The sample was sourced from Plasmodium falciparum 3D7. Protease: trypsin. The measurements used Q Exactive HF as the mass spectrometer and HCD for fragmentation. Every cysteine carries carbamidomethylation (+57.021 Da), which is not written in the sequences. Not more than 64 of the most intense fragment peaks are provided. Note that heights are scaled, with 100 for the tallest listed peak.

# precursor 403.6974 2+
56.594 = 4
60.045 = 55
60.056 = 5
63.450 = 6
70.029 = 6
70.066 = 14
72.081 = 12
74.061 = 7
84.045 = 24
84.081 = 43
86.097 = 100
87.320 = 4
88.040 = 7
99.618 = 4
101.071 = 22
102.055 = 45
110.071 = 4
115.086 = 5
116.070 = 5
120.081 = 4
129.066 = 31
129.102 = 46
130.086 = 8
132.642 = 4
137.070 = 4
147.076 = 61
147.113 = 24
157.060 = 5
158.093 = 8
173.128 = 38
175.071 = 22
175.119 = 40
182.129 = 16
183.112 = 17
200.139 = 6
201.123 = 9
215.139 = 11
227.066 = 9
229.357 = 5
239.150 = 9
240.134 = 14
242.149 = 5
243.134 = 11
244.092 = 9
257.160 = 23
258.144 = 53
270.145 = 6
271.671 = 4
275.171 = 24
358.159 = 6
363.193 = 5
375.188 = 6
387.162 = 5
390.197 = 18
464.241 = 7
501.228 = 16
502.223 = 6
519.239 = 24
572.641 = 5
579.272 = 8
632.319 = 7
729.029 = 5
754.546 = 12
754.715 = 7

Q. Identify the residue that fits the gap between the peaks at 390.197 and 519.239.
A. The step is 129.042; glutamate (E) has residue mass 129.043 and matches it.

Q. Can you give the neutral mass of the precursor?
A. Subtract 1.00728 from the m/z and multiply the result by 2: 805.380 Da.

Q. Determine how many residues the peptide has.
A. Number of residues: 7.

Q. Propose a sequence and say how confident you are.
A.
  SSLEDQK (high)

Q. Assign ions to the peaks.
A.
60.045: a1
84.045: immonium E-18
84.081: immonium K-17
86.097: immonium L/I
88.040: immonium D
101.071: immonium Q
102.055: immonium E
129.102: y1-18
130.086: y1-17
147.076: a2
147.113: y1
157.060: b2-18
173.128: SL-28 internal
175.071: b2
183.112: SL-18 internal
201.123: SL internal
215.139: LE-28 internal
243.134: LE internal
244.092: DQ internal
257.160: y2-18
258.144: y2-17
270.145: b3-18
275.171: y2
358.159: LED internal
390.197: y3
501.228: y4-18
519.239: y4
632.319: y5